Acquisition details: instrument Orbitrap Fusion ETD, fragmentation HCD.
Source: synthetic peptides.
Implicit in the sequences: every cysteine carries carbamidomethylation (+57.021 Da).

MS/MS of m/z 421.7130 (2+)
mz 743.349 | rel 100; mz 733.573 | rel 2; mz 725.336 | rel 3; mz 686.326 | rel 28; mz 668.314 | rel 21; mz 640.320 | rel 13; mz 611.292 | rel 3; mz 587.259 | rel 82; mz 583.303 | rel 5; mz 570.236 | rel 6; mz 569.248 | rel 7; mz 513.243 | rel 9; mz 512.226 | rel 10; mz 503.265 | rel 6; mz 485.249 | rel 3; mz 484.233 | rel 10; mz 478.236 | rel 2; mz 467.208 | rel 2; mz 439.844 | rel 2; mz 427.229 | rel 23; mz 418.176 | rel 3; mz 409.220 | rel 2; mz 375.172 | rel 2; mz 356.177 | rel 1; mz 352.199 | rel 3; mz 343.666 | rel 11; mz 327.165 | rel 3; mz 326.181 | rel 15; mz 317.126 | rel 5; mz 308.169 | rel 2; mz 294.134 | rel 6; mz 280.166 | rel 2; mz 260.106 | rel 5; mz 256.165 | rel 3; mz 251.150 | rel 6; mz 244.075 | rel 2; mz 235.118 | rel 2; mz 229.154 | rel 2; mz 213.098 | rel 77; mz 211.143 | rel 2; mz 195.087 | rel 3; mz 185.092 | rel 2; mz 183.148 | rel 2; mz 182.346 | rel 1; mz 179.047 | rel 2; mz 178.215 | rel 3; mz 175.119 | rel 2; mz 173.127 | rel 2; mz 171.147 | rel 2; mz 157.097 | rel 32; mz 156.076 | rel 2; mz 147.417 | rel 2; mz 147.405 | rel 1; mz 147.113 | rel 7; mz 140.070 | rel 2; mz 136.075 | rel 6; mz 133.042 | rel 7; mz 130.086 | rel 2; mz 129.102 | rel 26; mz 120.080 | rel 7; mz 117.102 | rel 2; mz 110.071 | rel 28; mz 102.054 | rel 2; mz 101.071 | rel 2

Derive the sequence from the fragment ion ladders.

Precursor m/z 421.7130, charge 2+, neutral mass 841.411 Da.

The y series is read from the C-terminus and starts from water plus a proton (19.018):
y2 213.098: +194.080 = perhaps G + H (order unknown)
y3 326.181: +113.083 = L/I
y4 427.229: +101.048 = T
y5 587.259: +160.030 = C(+57.02)
y6 686.326: +99.067 = V
y7 743.349: +57.023 = G
Gap between the last y ion and the whole peptide (MH+): 99.07 = V

b ladder from the N-terminus, baseline proton = 1.007:
b(n) 157.097: +156.090 = perhaps R, or G + V (order unknown)
b(n) 256.165: +99.068 = V

The steps fix VGVCTL(194.080 Da), where a mass stands for residues that they leave open. L stands for leucine or isoleucine, which have the same mass.

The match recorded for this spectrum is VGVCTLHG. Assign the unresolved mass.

194.080 = HG (calculated 194.080)
Its calculated mass is 841.412 Da, and the precursor gives 841.411.

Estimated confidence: 0.99
Assignments: 110.07 imm(H), 129.10 a2, 133.04 imm(C(cam)), 157.10 b2, 195.09 y2-H2O, 213.10 y2, 251.15 int(LH), 256.17 b3, 260.11 int(VC), 294.13 y5^2, 308.17 y3-H2O, 317.13 int(GVC), 326.18 y3, 343.67 y6^2, 352.20 int(TLH), 375.17 int(CTL), 409.22 y4-H2O, 418.18 int(GVCT), 427.23 y4, 512.23 int(CTLH), 569.25 y5-H2O, 587.26 y5, 668.31 y6-H2O, 686.33 y6, 725.34 y7-H2O, 743.35 y7